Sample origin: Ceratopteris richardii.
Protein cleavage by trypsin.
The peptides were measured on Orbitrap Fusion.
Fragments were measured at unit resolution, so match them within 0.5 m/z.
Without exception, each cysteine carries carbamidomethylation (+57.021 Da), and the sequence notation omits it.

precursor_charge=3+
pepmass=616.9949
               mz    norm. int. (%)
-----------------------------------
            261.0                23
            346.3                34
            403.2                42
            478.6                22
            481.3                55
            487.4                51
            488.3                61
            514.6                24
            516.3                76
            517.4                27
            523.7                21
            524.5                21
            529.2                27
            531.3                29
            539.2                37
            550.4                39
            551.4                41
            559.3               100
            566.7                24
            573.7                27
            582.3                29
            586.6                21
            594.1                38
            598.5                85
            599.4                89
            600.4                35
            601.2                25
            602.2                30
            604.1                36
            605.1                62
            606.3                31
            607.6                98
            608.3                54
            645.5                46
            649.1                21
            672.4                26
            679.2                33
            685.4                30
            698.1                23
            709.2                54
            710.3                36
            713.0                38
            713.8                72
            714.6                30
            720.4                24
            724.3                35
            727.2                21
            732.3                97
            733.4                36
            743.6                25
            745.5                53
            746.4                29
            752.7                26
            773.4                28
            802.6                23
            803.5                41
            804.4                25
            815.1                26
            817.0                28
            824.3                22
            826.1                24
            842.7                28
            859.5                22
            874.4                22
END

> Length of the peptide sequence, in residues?
Length: 20 residues.

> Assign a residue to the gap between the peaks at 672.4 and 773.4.
For a gap of 101.0, the match is threonine (T), with residue mass 101.0.

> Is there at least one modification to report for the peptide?
No, none.

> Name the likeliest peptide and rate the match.
1. TTLTAALTMAAASEIGGAAK | very high

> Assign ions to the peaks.
346.3: y4 | 403.2: y5 | 488.3: b5 or b10^2 | 516.3: y6 | 517.4: y6 iso1 | 523.7: b11^2 | 531.3: a6 | 539.2: y12^2 | 559.3: b6 or b12^2 | 645.5: y7 | 672.4: b7 | 724.3: b15^2 | 732.3: y8 | 733.4: y8 iso1 | 743.6: b16-H2O^2 | 752.7: b16^2 | 773.4: b8 | 803.5: y9 | 804.4: y9 iso1 | 824.3: y18^2 | 874.4: y10 or y19^2